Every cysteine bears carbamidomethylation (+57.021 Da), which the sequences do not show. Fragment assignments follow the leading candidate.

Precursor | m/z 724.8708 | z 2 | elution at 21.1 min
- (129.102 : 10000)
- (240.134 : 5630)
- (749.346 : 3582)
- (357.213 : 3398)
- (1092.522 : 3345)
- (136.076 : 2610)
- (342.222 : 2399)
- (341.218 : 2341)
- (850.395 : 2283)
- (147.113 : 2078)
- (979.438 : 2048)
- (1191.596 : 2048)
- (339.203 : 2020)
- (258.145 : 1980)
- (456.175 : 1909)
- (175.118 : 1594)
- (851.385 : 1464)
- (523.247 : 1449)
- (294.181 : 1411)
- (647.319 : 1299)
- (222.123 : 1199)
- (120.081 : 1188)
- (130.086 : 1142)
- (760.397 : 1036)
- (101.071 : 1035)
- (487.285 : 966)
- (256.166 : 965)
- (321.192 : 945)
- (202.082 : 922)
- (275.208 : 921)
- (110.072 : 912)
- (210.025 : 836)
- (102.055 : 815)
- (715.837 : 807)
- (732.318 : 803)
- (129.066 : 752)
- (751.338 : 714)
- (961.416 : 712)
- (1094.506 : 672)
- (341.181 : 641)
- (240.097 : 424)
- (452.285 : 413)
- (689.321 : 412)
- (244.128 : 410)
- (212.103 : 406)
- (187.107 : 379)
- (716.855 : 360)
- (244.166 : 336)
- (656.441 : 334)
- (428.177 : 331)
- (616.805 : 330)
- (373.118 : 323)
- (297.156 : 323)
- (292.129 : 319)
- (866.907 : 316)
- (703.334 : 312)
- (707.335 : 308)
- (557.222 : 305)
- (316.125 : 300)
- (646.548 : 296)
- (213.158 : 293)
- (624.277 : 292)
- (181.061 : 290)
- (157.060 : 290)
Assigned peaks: 147.113 y1; 294.181 y2; 523.247 y4; 749.346 y6; 850.395 y7; 979.438 y8; 1092.522 y9; 1191.596 y10; 258.145 b2; 357.213 b3; 129.102 y1-H2O; 130.086 y1-NH3; 732.318 y6-NH3; 240.134 b2-H2O; 339.203 b3-H2O; 452.285 b4-H2O; 102.055 a1; 213.158 VI internal; 456.175 PEND internal; 120.081 imm(F)
Top candidate: EKVIETPENDFK
Certainty: 99%
Calculated mass: 1447.7195 Da | Bonds covered: 8 of 11 | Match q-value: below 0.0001 | Protein: Nuclear speckle splicing regulatory protein 1 (NSRP1, Q9H0G5) | Protein positions: 270-281 | Taxon: Homo sapiens | Measured neutral mass: 1447.727 Da

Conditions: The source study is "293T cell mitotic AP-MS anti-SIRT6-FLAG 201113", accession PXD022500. Sample: Homo sapiens. Experimental condition: strain: HEK293T; material: cells; treatment: paclitaxel (mitotic arrest); time: mitosis; medium: DMEM with 10% fetal bovine serum; extract: anti-FLAG immunoprecipitation, in-gel digest. Digestion of the proteins employed trypsin. Tandem mass spectra were obtained on Q Exactive HF by means of HCD fragmentation.